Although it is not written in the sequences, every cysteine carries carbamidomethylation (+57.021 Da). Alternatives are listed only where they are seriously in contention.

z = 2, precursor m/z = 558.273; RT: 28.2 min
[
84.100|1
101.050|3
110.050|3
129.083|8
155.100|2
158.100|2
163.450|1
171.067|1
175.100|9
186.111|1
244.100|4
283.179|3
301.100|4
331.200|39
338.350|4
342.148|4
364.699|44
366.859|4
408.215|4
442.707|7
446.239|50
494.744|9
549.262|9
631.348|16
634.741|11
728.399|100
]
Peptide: GADGSPGKDGVR
Est. probability: 99%
Modifications: none
Calculated monoisotopic mass: 1114.5367 Da
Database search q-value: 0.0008
Protein's organism: Homo sapiens
Annotation: 244.100: b3, 283.179: PGK internal, 301.100: b4, 331.200: y3, 364.699: y7^2+, 408.215: y8^2+, 446.239: y4, 549.262: precursor-H2O^2+, 631.348: y6, 728.399: y7

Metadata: The sample was taken from Homo sapiens. Sample details: material: skin tissue, formalin-fixed paraffin-embedded, laser-capture microdissected; clinical group: normal skin. The protease used was trypsin. Measured on LTQ Orbitrap.